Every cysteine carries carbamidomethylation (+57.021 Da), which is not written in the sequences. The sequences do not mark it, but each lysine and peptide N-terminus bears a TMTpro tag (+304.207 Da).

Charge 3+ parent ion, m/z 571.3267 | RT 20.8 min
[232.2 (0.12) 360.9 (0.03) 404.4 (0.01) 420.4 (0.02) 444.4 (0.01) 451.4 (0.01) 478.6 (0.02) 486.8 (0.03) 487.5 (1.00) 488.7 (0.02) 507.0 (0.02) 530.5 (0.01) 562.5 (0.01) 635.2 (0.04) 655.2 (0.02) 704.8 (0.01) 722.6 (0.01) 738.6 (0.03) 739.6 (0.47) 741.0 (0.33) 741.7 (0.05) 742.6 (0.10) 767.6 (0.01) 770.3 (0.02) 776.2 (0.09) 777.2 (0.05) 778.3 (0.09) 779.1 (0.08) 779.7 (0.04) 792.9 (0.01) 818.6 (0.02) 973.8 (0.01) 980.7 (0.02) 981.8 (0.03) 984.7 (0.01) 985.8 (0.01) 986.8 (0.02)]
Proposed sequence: VGYDPKPDGR, strong, 90%
Modifications: only the fixed ones | Molecular formula: C64[13C]14H124N16[15N]4O22 | Bond coverage: 3 of 9 | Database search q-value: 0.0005 | From protein: Mitochondrial thiamine pyrophosphate carrier (SLC25A19, Q9HC21) | Protein positions: 2-11 | Taxon: Homo sapiens | Neutral mass: 1710.958 Da | Residues whose order the peaks leave open: V1-D4, P5-K6, P7-D8, G9-R10
Assigned peaks: y6++ at 487.5, b4+ at 739.6, b8++ at 741.0, y2+ at 232.2, b6++ at 635.2

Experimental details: The sample under study is from Homo sapiens. Conditions of this sample: strain: Ramos; material: cells. Digestion protease: trypsin. Precursors were fragmented using CID. Fragment masses are of low resolution, good to about 0.5 m/z.